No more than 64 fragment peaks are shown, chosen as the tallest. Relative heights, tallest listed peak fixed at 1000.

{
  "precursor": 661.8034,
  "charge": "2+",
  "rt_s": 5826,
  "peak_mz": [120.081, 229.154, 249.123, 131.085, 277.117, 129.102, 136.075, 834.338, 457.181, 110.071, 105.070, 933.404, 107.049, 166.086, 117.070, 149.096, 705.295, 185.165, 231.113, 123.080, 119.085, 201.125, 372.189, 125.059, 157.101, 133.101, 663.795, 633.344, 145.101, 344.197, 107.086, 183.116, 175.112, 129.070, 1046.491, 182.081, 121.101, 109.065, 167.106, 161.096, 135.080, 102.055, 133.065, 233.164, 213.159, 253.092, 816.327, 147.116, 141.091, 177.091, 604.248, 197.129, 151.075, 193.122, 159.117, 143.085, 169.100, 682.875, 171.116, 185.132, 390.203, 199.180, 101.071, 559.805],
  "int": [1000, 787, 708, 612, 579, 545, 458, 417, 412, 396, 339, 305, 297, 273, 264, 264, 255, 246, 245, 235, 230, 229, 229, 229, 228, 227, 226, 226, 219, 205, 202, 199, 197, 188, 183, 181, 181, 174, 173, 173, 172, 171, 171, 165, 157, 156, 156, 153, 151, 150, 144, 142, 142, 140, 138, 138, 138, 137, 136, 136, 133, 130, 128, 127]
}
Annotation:
  120.081 imm(F)
  249.123 a2
  277.117 b2
  834.338 y6
  457.181 y3
  110.071 imm(H)
  933.404 y7
  705.295 y5
  372.189 b3-H2O
  1046.491 y8
  102.055 a1
  816.327 y6-H2O
  604.248 y4
  390.203 b3
Candidate: EFLVETFHDW (confident)
Formula: C64H83N13O18 | Monoisotopic mass: 1321.5979 Da | Error: -4.3 ppm | Backbone bonds with an ion: 6 of 9 | Organism: Homo sapiens

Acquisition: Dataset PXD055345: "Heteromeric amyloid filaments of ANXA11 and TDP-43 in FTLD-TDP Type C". Sample organism: Homo sapiens. Sample details: material: prefrontal cortex, sarkosyl-insoluble filament extract; clinical group: FTLD-TDP type C; extract: sarkosyl-insoluble, chymotrypsin digest; fraction: 5. For digestion, chymotrypsin was used. Fragment spectra were generated by HCD and measured on Q Exactive Plus.